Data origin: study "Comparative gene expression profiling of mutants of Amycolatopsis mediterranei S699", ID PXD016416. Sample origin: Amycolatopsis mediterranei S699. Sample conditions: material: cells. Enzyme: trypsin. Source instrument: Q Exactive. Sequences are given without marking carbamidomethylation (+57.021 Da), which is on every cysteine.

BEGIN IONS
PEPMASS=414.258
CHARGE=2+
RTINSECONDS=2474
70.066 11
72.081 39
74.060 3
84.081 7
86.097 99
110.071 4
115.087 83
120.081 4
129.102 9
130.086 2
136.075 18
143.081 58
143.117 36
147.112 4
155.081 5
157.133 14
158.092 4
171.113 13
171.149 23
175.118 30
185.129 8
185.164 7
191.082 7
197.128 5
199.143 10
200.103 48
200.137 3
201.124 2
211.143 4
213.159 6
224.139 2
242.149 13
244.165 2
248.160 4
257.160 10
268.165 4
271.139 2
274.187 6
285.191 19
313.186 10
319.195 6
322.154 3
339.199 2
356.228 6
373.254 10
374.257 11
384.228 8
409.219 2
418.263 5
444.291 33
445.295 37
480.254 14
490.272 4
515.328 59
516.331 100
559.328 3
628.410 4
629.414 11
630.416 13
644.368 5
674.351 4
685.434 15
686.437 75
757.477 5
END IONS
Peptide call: AAGLAAVVR
Confidence in the match: 99%
Modified residues: none
Monoisotopic mass: 826.5025 Da
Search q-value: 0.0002
Protein's organism: Amycolatopsis mediterranei
Order not shown by the fragments: none
Annotated peaks:
* 72.081 = V immonium
* 86.097 = L/I immonium
* 115.087 = a2
* 143.081 = b2
* 143.117 = int. GL-CO
* 157.133 = int. LA-CO
* 158.092 = y1-NH3
* 171.113 = int. GL
* 171.149 = int. VV-CO
* 175.118 = y1
* 185.129 = int. LA
* 199.143 = int. VV
* 200.103 = b3
* 242.149 = int. AGL
* 257.160 = y2-NH3
* 274.187 = y2
* 285.191 = a4
* 313.186 = b4
* 356.228 = y3-NH3
* 373.254 = y3
* 444.291 = y4
* 515.328 = y5
* 628.410 = y6
* 685.434 = y7